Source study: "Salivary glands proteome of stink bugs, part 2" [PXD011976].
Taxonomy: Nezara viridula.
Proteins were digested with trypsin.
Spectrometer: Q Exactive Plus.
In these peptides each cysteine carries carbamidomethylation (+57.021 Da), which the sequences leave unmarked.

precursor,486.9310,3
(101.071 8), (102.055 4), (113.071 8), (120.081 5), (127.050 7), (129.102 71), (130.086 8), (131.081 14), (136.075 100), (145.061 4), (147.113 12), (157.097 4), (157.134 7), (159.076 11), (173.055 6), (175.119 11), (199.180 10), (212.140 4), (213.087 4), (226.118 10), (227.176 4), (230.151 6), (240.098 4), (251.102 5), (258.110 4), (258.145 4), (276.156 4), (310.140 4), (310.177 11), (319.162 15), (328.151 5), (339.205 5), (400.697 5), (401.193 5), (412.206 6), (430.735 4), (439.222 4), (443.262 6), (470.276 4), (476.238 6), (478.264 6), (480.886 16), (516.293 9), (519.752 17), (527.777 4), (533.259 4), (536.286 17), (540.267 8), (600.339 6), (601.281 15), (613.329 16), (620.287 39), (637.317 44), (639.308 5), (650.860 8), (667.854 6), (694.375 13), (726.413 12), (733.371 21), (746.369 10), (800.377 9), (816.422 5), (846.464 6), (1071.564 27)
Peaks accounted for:
y1: 147.113
y2: 276.156
y4: 533.259
y5: 620.287
y6: 733.371
y7: 846.464
y9: 1071.564
y9 2+: 536.286
y10 2+: 600.339
y11 2+: 650.860
y12 2+: 694.375
b2: 159.076
b6: 613.329
b7: 726.413
y1-H2O: 129.102
y1-NH3: 130.086
y2-H2O: 258.145
y9-NH3 2+: 527.777
a2: 131.081
imm Q: 101.071
imm E: 102.055
Possible sequences:
1) ASTKPQILSEQEK (confidence 0.99)
Explained intensity: 42%
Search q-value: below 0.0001
From protein: Microtubule-associated protein futsch (NEZAVI_LOCUS12962, A0A9P0MW33)
Position in protein: 2698-2710